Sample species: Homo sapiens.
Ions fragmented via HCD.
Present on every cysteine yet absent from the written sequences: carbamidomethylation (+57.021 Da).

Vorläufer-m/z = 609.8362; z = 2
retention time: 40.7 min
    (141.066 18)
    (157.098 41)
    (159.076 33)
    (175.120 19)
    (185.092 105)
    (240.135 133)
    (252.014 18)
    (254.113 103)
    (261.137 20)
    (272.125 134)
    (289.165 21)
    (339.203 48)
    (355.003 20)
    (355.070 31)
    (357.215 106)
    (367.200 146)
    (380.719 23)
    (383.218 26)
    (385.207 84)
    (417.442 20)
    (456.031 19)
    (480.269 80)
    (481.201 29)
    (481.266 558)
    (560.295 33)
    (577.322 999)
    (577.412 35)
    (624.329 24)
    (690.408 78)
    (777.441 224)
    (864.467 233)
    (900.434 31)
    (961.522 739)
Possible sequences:
  ASVPSSLPPHAR (confident)
Formula: C53H87N17O16 | Calculated mass: 1217.6517 Da | Mass error: +5.1 ppm | Intensity explained: 86% | Backbone bonds with an ion: 9 of 11 | Organism: Homo sapiens | Measured neutral mass: 1217.658 Da | Order not shown by the fragments: A1-S2, H10-A11
Marked peaks: b2-H2O+ 141.07 | int. PS-CO 157.10 | b2+ 159.08 | y1+ 175.12 | int. PS 185.09 | b3-H2O+ 240.14 | int. PSS-H2O 254.11 | int. PSS 272.13 | y3+ 383.22 | int. PSSL 385.21 | y4+ 480.27 | y9++ 481.27 | y5-NH3+ 560.30 | y5+ 577.32 | y6+ 690.41 | y7+ 777.44 | y8+ 864.47 | y9+ 961.52